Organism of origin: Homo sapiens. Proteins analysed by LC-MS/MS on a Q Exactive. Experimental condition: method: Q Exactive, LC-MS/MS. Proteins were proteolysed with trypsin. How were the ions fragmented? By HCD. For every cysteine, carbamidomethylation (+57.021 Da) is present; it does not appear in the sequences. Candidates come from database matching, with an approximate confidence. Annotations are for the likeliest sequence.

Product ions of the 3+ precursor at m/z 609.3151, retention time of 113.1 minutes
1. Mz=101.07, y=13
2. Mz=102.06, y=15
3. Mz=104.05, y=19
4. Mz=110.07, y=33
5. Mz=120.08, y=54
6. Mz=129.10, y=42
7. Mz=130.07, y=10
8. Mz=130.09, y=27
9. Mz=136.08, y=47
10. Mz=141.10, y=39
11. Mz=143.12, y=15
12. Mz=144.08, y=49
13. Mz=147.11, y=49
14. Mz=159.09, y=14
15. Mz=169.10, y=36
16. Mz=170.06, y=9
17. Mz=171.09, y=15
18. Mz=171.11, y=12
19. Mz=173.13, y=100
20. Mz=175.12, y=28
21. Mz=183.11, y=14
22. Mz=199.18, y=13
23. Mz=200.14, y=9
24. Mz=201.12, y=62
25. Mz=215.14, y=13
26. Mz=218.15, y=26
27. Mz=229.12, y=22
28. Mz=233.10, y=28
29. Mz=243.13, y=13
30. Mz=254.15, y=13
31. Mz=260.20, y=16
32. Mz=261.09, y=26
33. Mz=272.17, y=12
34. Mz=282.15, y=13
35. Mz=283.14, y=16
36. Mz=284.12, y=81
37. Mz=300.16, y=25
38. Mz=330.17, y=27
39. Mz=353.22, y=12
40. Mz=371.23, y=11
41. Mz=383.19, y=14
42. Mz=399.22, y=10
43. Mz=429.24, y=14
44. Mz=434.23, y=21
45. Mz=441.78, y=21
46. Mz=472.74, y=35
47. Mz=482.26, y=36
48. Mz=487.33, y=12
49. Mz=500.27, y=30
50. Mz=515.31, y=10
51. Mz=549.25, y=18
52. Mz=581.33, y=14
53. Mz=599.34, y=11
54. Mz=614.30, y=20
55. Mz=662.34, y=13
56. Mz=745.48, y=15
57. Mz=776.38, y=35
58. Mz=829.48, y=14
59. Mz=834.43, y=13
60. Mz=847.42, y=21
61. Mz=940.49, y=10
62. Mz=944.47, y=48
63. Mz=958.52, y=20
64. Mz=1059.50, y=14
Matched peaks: 173.13 is a2; 284.12 is PAD internal; 201.12 is b2; 147.11 is y1; 944.47 is y9; 129.10 is y1-H2O; 141.10 is PA-CO internal; 482.26 is b5-H2O; 169.10 is PA internal; 472.74 is y9^2; 776.38 is y7; 500.27 is b5; 330.17 is b3; 130.09 is y1-NH3; 218.15 is y2; 300.16 is EVA internal; 229.12 is VE internal; 847.42 is y8; 434.23 is y4; 614.30 is y12^2; 549.25 is y5; 283.14 is PAN internal; 102.06 is immonium E; 143.12 is VA-CO internal; 183.11 is b2-H2O; 581.33 is b6-H2O; 383.19 is VPAD internal; 429.24 is b4; 1059.50 is y10; 282.15 is EVA-H2O internal; 662.34 is y6; 171.11 is VA internal; 599.34 is b6; 399.22 is VEVA internal; 200.14 is y2-H2O
Peptide matches:
* TVEVAVPADPANLDSEAK	99%
Molecular formula: C78H128N20O30 | Calculated mass: 1824.9105 Da | Precursor error: +7.1 ppm | Source protein: Acetyl-CoA carboxylase 2 (ACACB, O00763) | Protein positions: 2103-2120 | Protein's organism: Homo sapiens | Stretches of unproven order: T1-V2, P7-A8, S15-E16